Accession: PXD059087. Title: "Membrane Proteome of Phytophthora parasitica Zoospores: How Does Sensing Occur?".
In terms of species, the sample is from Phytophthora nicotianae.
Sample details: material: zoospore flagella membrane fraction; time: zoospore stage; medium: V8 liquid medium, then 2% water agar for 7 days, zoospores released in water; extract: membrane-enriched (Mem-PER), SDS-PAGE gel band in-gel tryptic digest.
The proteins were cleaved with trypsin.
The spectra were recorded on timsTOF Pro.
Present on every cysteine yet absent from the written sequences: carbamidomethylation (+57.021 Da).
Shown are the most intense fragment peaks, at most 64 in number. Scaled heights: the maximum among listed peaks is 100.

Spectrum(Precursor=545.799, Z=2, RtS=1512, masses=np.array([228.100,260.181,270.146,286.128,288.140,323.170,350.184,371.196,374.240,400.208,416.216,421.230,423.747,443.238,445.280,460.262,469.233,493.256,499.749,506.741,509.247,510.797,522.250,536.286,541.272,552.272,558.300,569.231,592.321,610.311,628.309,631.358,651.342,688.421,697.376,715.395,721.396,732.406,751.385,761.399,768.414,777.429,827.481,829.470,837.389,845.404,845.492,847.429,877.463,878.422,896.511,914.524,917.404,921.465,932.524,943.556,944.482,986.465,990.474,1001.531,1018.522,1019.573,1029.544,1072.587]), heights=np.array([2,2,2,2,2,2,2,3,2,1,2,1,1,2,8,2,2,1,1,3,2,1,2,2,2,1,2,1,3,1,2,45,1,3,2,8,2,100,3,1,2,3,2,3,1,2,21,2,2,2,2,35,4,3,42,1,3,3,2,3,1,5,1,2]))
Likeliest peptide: ASSLTWANLK
Conf.: 0.99
Alternative assignments: -
PTMs: none | Explained intensity: 69% | Order not shown by the fragments: A1-S2, N8-L9
Ions assigned: 374.24 y3, 445.28 y4, 631.36 y5, 732.41 y6, 845.49 y7, 932.52 y8, 944.48 b9, 827.48 y7-H2O, 914.52 y8-H2O, 228.10 b3-H2O, 628.31 b6-H2O